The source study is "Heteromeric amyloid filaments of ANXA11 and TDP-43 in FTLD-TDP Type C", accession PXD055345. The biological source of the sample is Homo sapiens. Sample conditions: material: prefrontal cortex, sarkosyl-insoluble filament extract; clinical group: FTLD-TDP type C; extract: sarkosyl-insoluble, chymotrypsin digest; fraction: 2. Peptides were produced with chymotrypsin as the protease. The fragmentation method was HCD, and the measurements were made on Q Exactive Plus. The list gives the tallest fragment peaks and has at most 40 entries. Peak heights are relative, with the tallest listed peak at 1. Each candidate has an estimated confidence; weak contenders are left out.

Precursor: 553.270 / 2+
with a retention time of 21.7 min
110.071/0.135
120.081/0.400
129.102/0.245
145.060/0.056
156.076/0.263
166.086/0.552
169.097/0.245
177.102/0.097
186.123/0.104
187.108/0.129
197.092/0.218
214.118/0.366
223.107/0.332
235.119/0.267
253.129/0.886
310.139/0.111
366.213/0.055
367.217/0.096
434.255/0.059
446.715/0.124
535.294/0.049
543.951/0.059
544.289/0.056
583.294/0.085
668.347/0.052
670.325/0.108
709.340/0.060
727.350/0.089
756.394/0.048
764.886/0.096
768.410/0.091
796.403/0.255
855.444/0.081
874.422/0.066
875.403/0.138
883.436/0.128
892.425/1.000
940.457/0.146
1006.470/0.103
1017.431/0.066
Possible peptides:
#1 VNPRNSQSGF (prob. 99%)
PTMs: none; Intensity explained: 60%; Bonds covered: 6 of 9; Protein's organism: Homo sapiens; Neutral mass: 1104.525 Da
Matched peaks: y_8 (892.425), y_1 (166.086), Imm-F (120.081), b_2 (214.118), y_2 (223.107), b_7 (796.403), b_2-NH3 (197.092), b_9 (940.457), y_8-NH3 (875.403), b_8 (883.436), y_8^2 (446.715), y_3 (310.139), internal-PRNSQS (670.325), a_2 (186.123), y_9 (1006.470), a_7 (768.410), internal-PRNSQ (583.294), a_8 (855.444), y_8-H2O (874.422), internal-SG (145.060), b_6 (668.347)